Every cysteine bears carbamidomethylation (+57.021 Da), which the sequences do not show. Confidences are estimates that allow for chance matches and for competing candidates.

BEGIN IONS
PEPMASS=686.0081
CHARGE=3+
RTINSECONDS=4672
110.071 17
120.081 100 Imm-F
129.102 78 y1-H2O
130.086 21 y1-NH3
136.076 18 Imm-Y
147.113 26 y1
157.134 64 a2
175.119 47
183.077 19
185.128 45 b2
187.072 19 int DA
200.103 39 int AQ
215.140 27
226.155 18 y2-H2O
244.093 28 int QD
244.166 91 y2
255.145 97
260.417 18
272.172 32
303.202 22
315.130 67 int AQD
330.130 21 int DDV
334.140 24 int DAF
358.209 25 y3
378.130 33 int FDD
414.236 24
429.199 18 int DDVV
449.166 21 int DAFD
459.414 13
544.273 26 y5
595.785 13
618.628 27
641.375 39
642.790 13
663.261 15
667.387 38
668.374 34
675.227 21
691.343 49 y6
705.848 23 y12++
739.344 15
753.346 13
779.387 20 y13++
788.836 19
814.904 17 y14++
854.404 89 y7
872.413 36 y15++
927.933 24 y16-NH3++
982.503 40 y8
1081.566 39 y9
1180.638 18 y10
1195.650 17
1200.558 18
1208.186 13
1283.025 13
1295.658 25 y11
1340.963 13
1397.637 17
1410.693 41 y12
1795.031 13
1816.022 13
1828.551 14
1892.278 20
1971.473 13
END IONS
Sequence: IAQDAFDDVVKYFGENPK, probability 99%
Chemical formula: C94H138N22O30
Monoisotopic mass: 2054.9949 Da
Share of listed intensity explained: 62%
Backbone bonds with an ion: 15 of 17
Protein match: Formin-like protein 2 (FMNL2, Q96PY5)
Position in protein: 946-963
Precursor neutral mass: 2055.002 Da
Order not fixed by the main ion series: I1-A2, G14-E15

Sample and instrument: Sampled organism(s): Homo sapiens. Sample conditions: clinical group: histologically normal; time: adult; material: frontal cortex; extract: basic reversed-phase peptide fractionation; method: basic reversed-phase fractionation, LTQ Orbitrap Elite; fraction: 04. The digest was prepared with trypsin. How were the ions fragmented? By HCD.